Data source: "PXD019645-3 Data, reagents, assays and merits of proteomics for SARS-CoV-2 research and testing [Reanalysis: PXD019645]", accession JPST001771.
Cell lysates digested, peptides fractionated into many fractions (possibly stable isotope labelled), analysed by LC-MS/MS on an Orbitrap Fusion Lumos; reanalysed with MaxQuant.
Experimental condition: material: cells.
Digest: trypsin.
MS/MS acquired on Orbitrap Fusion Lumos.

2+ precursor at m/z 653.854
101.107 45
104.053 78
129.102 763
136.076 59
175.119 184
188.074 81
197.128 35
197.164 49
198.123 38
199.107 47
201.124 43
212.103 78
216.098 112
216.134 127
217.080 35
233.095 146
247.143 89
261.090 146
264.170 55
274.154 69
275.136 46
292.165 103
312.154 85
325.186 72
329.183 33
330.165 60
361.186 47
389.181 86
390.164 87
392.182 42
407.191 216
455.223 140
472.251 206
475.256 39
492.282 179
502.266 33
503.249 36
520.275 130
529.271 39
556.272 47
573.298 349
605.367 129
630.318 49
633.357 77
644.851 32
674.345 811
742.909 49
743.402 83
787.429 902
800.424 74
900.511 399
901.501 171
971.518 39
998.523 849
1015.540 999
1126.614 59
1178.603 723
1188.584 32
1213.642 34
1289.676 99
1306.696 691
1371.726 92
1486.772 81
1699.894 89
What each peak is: 175.119 y1 +R, 472.251 y4 +PAE, 573.298 y5 +T, 674.345 y6 +T, 787.429 y7 +I, 900.511 y8 +I, 1015.540 y9 +D, 1178.603 y10 +Y, 292.165 b2 +KY, 407.191 b3 +D, 520.275 b4 +I, 633.357 b5 +I, 455.223 y4-NH3, 556.272 y5-NH3, 274.154 b2-H2O, 275.136 b2-NH3, 389.181 b3-H2O, 390.164 b3-NH3, 502.266 b4-H2O, 503.249 b4-NH3, 101.107 a1, 264.170 a2, 492.282 a4, 605.367 a5, 644.851 p-H2O++, 1306.696 p, 199.107 int(TP), 392.182 int(YDI), 136.076 imm Y
Best hit: KYDIITTPAER
ID confidence: 0.99
Alternative assignments: nothing close
Molecular formula: C58H95N15O19
Bond coverage: 8 of 10
Precursor neutral mass: 1305.693 Da